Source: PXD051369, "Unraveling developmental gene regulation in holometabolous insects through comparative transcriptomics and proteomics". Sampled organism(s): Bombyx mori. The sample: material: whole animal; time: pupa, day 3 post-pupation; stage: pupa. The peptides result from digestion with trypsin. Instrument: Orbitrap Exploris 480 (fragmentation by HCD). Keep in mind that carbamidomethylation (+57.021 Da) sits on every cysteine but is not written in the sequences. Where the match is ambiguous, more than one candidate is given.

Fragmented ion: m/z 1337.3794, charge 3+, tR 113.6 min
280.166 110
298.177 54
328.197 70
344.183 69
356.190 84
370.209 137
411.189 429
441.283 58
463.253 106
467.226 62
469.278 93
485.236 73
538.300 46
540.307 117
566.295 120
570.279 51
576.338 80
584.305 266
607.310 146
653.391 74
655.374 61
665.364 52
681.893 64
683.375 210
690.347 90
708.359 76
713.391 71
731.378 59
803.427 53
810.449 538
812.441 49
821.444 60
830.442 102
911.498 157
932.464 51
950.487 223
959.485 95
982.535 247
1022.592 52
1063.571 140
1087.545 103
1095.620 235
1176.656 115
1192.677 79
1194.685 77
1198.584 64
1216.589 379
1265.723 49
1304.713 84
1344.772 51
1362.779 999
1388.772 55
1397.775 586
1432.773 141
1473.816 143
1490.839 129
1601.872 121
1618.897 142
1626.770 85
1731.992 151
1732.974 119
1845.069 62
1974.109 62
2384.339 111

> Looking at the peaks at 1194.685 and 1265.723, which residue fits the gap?
A gap of 71.038 fits alanine (A), residue mass 71.037.

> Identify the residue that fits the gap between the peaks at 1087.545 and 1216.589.
Subtraction gives 129.044, which matches the residue mass of glutamate (E) (129.043).

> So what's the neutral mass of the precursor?
A neutral mass of 4009.116 Da follows from (m/z − 1.00728) × 3.

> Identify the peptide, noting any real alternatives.
VGGAALDVFEQEPPTDPVTLEIIQQPAVIATPHLGASTK
Estimated confidence: firm

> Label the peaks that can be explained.
internal PVT-H2O (280.17); internal PVT (298.18); a5 (328.20); internal TLE (344.18); b5 (356.19); internal IQQ (370.21); internal PPTD (411.19); a6 (441.28); y5 (463.25); b6 (469.28); internal PVTLE (540.31); b7-H2O (566.30); y6 (576.34); b7 (584.31); internal PPTDPV (607.31); internal PVTLEI (653.39); b8-H2O (665.36); y14^2 (681.89); b8 (683.38); y7 (713.39); y8 (810.45); b9 (830.44); y9 (911.50); b10 (959.49); y10 (982.54); b11 (1087.55); y11 (1095.62); y23^2 (1192.68); y12 (1194.69); b12-H2O (1198.58); b12 (1216.59); y13 (1265.72); y14-H2O (1344.77); y14 (1362.78); y27-H2O^2 (1388.77); y27^2 (1397.78); y15-NH3 (1473.82); y15 (1490.84); y16-NH3 (1601.87); y16 (1618.90); b16 (1626.77); y17 (1731.99); y18 (1845.07); y19 (1974.11)

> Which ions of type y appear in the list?
y5, y6, y7, y8, y9, y10, y11, y12, y13, y14, y15, y16, y17, y18, y19, y23 and y27.

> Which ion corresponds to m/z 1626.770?
m/z 1626.770 represents b16, namely the first 16 residues (VGGAALDVFEQEPPTD), charge 1+.

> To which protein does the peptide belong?
D-3-phosphoglycerate dehydrogenase (bmphgdh, H9JRZ9), residues 358 to 396 (shared; other genes: 1).